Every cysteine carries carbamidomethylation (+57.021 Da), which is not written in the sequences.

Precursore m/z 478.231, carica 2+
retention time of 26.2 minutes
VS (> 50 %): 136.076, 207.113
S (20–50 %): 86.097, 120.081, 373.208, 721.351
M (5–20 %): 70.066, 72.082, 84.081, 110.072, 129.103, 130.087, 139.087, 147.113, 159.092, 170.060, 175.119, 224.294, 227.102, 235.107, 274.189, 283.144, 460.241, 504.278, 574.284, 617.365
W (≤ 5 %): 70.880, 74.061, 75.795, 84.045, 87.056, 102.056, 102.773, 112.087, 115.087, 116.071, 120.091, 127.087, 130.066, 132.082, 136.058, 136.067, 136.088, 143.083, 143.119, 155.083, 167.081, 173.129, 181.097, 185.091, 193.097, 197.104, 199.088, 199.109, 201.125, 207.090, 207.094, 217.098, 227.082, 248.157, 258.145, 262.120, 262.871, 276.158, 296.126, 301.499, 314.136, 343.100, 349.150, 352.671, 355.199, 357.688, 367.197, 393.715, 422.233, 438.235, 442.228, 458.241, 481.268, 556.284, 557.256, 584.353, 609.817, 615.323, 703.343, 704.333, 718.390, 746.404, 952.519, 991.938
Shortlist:
#1 AYFNSPEK | confident, 99%
Mods: none
Calculated monoisotopic mass: 954.4447 Da
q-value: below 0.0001
Residues the ladder does not order: A1-Y2
Explained peaks: y1 (147.113) | y2 (276.158) | y3 (373.208) | y4 (460.241) | y5 (574.284) | y6 (721.351) | b2 (235.107) | y1-H2O (129.103) | y1-NH3 (130.087) | y2-H2O (258.145) | y3-H2O (355.199) | y4-H2O (442.228) | y5-NH3 (557.256) | y6-H2O (703.343) | b2-H2O (217.098) | a2 (207.113) | internal-SP-H2O (167.081) | internal-SP (185.091) | internal-PE-CO (199.109) | internal-PE (227.102) | internal-FN (262.120) | internal-SPE-H2O (296.126) | internal-SPE (314.136) | internal-FNS (349.150) | immonium P (70.066) | immonium E-H2O (84.045) | immonium K-NH3 (84.081) | immonium N (87.056) | immonium E (102.056) | immonium F (120.081) | immonium Y (136.076)

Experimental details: Species: Streptomyces peucetius subsp. caesius. Cleavage enzyme: trypsin. The instrument in this experiment was Q Exactive HF; ions were fragmented by HCD.